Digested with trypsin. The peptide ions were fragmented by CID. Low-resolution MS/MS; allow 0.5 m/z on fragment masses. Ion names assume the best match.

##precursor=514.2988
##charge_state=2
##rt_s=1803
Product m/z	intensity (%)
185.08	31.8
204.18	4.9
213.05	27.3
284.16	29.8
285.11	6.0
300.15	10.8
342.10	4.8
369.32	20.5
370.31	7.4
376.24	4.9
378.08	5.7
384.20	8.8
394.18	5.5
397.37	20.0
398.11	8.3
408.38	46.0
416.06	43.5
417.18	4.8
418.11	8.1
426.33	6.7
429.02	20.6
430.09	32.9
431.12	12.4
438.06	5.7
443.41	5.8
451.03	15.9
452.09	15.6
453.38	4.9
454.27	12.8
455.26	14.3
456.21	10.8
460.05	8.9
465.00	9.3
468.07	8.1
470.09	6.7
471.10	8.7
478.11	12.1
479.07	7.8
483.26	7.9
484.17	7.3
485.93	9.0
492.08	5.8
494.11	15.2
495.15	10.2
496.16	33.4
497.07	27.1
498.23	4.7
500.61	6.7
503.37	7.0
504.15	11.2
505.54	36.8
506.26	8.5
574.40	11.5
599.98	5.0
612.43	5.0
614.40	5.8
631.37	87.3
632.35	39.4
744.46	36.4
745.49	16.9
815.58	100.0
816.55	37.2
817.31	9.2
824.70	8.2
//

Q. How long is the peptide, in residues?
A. It has 10 residues.

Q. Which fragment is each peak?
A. 815.58: y8 | 631.37: y6 | 408.38: y8++ | 632.35: y6 13C | 816.55: y8 13C | 505.54: precursor-H2O++ | 744.46: y7 | 185.08: a2 | 284.16: b3 | 213.05: b2 | 369.32: a4 | 397.37: b4 | 745.49: y7 13C | 454.27: b5 | 574.40: y5 | 465.00: y9++ | 824.70: b8 | 426.33: a5 | 443.41: y4-NH3 | 614.40: y6-NH3 | 204.18: y2

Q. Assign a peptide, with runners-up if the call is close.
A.
- VIALGNQQGK [confident]

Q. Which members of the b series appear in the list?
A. b2, b3, b4, b5 and b8.

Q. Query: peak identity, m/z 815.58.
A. The peak at m/z 815.58 belongs to y8, i.e. the last 8 residues (ALGNQQGK), charge 1+.

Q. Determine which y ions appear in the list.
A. y2, y5, y6, y7, y8 and y9.